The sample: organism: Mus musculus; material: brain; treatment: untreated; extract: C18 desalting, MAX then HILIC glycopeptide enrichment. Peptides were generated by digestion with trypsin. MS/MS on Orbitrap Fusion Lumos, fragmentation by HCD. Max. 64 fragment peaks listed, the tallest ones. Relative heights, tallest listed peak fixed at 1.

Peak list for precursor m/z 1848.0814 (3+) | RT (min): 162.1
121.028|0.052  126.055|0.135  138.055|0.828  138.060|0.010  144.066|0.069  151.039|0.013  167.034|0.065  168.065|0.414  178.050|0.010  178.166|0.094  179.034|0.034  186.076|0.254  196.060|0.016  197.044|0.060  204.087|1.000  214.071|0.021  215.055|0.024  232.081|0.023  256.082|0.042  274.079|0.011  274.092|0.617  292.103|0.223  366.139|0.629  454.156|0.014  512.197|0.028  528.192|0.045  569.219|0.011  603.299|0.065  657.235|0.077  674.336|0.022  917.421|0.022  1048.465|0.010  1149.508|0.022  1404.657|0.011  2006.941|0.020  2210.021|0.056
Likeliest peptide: AVISMLNETMNEAPEETK, glycosylated (about 3535 Da of glycan, composition uncertain)
How sure: highly likely
Peak assignments: 204.087 is HexNAc, 138.055 is HexNAc fragment, 366.139 is HexHexNAc, 274.092 is NeuAc-H2O, 168.065 is HexNAc-2H2O, 186.076 is HexNAc-H2O, 292.103 is NeuAc, 657.235 is HexHexNAcNeuAc, 144.066 is HexNAc fragment, 603.299 is y5, 2210.021 is Y1, 528.192 is Hex2HexNAc, 512.197 is HexHexNAcFuc, 917.421 is y8, 1149.508 is y10, 674.336 is y6, 2006.941 is Y0, 1404.657 is b13, 1048.465 is y9